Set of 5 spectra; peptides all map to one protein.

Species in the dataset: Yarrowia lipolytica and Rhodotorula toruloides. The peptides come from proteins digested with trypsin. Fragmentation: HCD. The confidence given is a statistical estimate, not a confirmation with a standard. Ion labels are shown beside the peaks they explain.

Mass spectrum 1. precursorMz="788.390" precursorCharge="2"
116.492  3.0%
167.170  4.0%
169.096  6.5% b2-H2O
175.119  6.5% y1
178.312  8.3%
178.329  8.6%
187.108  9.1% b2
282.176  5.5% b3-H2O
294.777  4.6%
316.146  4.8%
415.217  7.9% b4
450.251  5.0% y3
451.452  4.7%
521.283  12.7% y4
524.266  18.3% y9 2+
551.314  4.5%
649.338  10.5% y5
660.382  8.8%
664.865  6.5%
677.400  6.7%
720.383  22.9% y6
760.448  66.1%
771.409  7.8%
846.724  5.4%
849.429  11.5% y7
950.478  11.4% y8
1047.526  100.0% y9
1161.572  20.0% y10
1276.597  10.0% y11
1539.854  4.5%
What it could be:
  VSLDNPTEAQAFQR (confidence 99%)

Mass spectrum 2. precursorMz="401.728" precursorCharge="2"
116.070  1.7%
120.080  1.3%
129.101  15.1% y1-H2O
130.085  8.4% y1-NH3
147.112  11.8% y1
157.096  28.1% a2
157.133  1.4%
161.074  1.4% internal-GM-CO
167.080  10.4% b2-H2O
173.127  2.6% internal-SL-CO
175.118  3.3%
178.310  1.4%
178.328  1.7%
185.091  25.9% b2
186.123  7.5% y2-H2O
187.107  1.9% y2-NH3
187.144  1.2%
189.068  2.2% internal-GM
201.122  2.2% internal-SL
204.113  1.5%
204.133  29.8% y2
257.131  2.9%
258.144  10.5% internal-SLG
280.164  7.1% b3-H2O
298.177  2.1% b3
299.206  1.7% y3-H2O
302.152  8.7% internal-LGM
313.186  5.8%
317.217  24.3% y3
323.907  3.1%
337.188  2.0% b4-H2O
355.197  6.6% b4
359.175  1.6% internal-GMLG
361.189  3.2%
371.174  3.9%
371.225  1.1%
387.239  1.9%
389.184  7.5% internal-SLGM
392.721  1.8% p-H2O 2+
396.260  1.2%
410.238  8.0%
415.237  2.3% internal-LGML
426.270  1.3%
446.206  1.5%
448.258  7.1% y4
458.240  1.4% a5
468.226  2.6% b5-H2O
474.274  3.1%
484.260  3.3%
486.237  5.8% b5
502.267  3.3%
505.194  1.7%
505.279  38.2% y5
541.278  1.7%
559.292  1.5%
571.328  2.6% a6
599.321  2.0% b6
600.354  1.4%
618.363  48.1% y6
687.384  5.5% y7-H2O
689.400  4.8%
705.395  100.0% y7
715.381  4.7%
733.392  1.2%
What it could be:
  PSLGMLGK (confidence 99%)

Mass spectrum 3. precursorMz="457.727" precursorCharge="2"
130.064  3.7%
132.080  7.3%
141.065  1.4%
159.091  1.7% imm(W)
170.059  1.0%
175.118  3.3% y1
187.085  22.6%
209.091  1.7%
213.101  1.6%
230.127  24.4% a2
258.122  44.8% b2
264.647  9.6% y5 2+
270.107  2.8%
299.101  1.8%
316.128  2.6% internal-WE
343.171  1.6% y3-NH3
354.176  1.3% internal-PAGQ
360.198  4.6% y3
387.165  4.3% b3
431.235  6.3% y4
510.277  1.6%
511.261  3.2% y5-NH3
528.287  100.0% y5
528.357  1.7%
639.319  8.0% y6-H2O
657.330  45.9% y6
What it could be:
  AWEPAGQR (confidence 99%)

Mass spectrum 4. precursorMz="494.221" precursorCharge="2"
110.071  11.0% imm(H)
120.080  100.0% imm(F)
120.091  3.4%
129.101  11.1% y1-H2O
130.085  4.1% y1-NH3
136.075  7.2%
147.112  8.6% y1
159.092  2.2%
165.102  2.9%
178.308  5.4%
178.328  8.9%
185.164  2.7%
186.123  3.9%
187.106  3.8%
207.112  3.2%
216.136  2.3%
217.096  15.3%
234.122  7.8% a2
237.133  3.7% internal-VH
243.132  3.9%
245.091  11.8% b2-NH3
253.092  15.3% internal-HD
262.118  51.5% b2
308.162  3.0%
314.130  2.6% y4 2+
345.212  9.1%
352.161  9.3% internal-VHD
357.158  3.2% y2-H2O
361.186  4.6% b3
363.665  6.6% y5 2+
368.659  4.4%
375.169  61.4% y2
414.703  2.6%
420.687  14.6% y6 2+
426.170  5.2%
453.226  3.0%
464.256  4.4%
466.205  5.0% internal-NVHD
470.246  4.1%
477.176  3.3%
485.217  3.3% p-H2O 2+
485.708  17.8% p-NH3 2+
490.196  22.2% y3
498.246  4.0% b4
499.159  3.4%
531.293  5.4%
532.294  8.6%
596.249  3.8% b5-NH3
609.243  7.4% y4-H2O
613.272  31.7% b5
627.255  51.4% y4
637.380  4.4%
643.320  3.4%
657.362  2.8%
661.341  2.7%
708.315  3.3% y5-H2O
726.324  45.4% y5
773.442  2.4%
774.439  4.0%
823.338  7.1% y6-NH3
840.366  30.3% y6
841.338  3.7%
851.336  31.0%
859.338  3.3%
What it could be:
  FNVHDC(nem)K (confidence 99%)

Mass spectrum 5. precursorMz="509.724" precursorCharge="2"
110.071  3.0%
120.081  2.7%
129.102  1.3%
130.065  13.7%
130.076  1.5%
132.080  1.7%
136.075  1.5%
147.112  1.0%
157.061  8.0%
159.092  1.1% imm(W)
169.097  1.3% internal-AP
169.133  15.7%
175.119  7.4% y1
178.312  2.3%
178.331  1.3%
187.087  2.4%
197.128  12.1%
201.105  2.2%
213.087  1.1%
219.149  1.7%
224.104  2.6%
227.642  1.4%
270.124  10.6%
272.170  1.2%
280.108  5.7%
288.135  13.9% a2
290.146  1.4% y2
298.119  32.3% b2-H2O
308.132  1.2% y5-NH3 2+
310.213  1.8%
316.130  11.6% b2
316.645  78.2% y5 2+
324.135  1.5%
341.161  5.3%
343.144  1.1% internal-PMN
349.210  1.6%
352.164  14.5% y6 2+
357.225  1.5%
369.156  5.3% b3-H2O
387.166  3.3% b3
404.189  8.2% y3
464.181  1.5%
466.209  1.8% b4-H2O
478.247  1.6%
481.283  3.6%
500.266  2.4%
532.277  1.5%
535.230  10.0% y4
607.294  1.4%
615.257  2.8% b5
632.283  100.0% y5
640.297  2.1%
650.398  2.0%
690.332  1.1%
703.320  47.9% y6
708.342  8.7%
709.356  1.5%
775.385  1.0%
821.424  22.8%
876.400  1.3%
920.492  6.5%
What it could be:
  EWAPMNDR (confidence 99%)

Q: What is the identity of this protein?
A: Eukaryotic translation initiation factor 3 subunit B (PRT1, A0A0K3CEB3, Rhodotorula toruloides).

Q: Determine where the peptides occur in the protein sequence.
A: VSLDNPTEAQAFQR (85-98), PSLGMLGK (324-331), EWAPMNDR (343-350), FNVHDCK (405-411), AWEPAGQR (464-471).

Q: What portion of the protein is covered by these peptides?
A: The peptides cover 45 of the 1033 residues, i.e. 4%.